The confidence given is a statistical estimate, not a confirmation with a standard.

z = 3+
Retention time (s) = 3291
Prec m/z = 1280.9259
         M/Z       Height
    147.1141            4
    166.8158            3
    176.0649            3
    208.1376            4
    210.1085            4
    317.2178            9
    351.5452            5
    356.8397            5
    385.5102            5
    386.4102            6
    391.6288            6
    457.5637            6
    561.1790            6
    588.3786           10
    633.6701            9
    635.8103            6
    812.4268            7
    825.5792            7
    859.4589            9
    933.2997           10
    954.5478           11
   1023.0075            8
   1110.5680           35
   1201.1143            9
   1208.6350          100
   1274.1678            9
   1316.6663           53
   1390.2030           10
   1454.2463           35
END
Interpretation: TDNDDDEQLYSEPVSASEQLNYFLNHLDSAIGIK
How sure: very likely
Modified residues: none
Monoisotopic mass: 3839.7650 Da
Matched intensity: 62%
Bond coverage: 9 of 33
Protein match: (thale cress) hypothetical protein (AT9943_LOCUS9299, A0A7G2EFV0)
Measured neutral mass: 3839.756 Da
Interpreted peaks: {"147.11": "y_1", "317.22": "y_3", "561.18": "b_5", "588.38": "y_6", "859.46": "y_15++", "933.30": "b_8", "1023.01": "y_18-NH3++", "1110.57": "y_20++", "1208.64": "y_22++", "1316.67": "y_24++"}

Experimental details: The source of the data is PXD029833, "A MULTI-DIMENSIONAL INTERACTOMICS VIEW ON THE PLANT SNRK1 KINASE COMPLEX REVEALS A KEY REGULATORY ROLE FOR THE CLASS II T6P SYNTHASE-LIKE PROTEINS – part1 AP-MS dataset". The sample was taken from Arabidopsis thaliana. Proteins were subjected to digestion with trypsin.